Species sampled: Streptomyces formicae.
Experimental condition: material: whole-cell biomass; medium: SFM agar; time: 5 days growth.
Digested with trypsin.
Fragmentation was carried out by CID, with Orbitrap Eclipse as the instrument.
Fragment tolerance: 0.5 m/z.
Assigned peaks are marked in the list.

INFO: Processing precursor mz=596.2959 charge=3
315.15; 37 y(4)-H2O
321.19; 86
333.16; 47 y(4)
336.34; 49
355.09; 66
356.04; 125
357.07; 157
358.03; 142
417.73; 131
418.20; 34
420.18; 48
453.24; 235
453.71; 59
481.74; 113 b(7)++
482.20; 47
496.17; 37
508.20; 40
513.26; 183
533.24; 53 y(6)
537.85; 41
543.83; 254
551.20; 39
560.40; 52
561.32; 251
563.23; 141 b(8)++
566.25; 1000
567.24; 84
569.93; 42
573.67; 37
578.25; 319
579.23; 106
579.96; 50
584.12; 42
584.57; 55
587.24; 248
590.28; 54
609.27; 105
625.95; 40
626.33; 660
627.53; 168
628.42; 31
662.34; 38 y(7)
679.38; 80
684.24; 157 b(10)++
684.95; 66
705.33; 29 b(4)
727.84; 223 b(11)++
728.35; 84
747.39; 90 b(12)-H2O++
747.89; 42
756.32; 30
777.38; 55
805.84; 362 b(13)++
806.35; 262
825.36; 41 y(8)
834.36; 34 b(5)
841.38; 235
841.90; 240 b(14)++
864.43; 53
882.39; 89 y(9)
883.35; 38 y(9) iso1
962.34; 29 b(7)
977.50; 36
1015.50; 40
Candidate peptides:
1) [TMTpro]-DAVDEAGYELSGVAS (90%)
From protein: Copper chaperone (KY5_2889, A0A291Q8U1); Residues: 93-107; Organism: Streptomyces formicae